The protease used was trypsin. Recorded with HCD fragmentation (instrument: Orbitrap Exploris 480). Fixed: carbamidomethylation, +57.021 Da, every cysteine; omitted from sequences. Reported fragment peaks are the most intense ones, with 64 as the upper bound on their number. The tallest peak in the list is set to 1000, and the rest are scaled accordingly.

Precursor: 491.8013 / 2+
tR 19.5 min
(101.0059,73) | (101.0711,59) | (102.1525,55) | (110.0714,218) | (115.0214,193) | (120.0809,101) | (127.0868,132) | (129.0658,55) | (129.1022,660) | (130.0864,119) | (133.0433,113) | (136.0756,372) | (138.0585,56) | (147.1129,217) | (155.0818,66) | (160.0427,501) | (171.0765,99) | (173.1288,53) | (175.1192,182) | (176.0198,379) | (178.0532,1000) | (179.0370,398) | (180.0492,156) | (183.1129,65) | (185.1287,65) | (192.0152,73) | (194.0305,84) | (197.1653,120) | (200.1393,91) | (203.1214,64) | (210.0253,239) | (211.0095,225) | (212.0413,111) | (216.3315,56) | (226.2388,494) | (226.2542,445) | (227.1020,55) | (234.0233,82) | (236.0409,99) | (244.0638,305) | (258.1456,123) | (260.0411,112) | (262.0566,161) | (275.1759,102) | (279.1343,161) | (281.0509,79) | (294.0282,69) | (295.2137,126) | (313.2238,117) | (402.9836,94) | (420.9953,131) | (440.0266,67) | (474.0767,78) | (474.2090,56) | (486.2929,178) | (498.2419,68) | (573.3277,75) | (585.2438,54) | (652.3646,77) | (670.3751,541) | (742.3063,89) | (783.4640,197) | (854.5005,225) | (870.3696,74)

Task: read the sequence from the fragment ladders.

With m/z 491.8013 and charge 2+, the precursor has a neutral mass of 981.588 Da.

y series, C-terminal end first, starting from the mass of water plus a proton (19.018):
y1 147.1129: +128.0951 = K
y(n) 486.2929: +339.1800 = a gap, not read here
y(n) 573.3277: +87.0348 = S
y(n) 670.3751: +97.0474 = P
y(n) 783.4640: +113.0889 = L/I
y(n) 854.5005: +71.0365 = A
Whole peptide (MH+) minus the last y ion: 128.09 = K

b series read N-terminus first; origin at a proton (1.007):
b2 200.1393: +199.1320 = maybe A + K; order not shown
b3 313.2238: +113.0845 = L/I

Together the steps give KALPS[339.1800 Da]K, with each open stretch written as its mass. L is written for L/I.

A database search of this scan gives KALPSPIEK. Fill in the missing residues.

339.1800 = PIE (calculated 339.179)
Peptide mass: 981.586 Da (calculated).

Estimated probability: 0.99
Annotated peaks:
y1-H2O 129.1022
y1-NH3 130.0864
y1 147.1129
b2-NH3 183.1129
b2 200.1393
y2-H2O 258.1456
b3-H2O 295.2137
b3 313.2238
y4 486.2929
y5 573.3277
y6-H2O 652.3646
y6 670.3751
y7 783.4640
y8 854.5005